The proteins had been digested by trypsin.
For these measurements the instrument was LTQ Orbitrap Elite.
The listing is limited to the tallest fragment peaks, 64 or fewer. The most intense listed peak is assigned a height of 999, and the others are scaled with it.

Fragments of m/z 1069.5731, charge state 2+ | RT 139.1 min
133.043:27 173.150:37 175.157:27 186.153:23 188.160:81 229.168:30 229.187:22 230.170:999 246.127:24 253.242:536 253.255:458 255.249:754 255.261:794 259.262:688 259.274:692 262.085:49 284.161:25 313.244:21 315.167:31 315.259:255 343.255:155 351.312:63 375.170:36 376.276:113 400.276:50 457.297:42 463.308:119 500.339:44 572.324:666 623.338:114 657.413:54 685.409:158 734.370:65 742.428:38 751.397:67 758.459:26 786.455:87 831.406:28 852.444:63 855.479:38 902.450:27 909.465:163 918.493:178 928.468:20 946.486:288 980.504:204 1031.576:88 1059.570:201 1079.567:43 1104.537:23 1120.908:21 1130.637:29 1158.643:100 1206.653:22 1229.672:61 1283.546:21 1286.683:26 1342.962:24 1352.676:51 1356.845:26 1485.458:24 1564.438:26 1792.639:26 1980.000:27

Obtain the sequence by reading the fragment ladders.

For precursor m/z 1069.5731 and charge 2+: neutral mass 2137.132 Da.

y ions read from the C-terminal end; the starting point is water plus a proton (19.018):
y1 376.276: +357.258 = K(+229.16)
y2 463.308: +87.032 = S
y3 623.338: +160.030 = C(+57.02)
y4 751.397: +128.059 = Q
y5 852.444: +101.047 = T
y6 909.465: +57.021 = G
y7 980.504: +71.039 = A
y8 1079.567: +99.063 = V
y10 1352.676: +273.109 = a mass that would fit C(+57.02) + L/I, or S + W
End of the y ladder to MH+: 785.46 = a gap of unknown composition

b ions in order from the N-terminus, measured from a proton (1.007):
b1 343.255: +342.248 = L/I with the terminal +229.16
b2 400.276: +57.021 = G
b3 457.297: +57.021 = G
b4 572.324: +115.027 = D
b5 685.409: +113.085 = L/I
b6 786.455: +101.046 = T
b7 946.486: +160.031 = C(+57.02)
b8 1059.570: +113.084 = L/I
b9 1158.643: +99.073 = V
b10 1229.672: +71.029 = A

Peptide matched to the spectrum: (tmt)-IGGDITC(cam)LVAGTQC(cam)SK(tmt), computed mass 2137.128 Da. The masses do not tell L from I, so that choice is not read from the ladders.

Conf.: 99%
Annotation: 133.043 (Imm-C(cam)) | 230.170 (whole tag) | 315.259 (a1) | 343.255 (b1) | 375.170 (ITC(cam) internal) | 376.276 (y1) | 400.276 (b2) | 457.297 (b3) | 463.308 (y2) | 572.324 (b4) | 623.338 (y3) | 657.413 (a5) | 685.409 (b5) | 734.370 (y4-17) | 751.397 (y4) | 758.459 (a6) | 786.455 (b6) | 852.444 (y5) | 909.465 (y6) | 918.493 (a7) | 928.468 (b7-18) | 946.486 (b7) | 980.504 (y7) | 1031.576 (a8) | 1059.570 (b8) | 1079.567 (y8) | 1130.637 (a9) | 1158.643 (b9) | 1229.672 (b10) | 1352.676 (y10)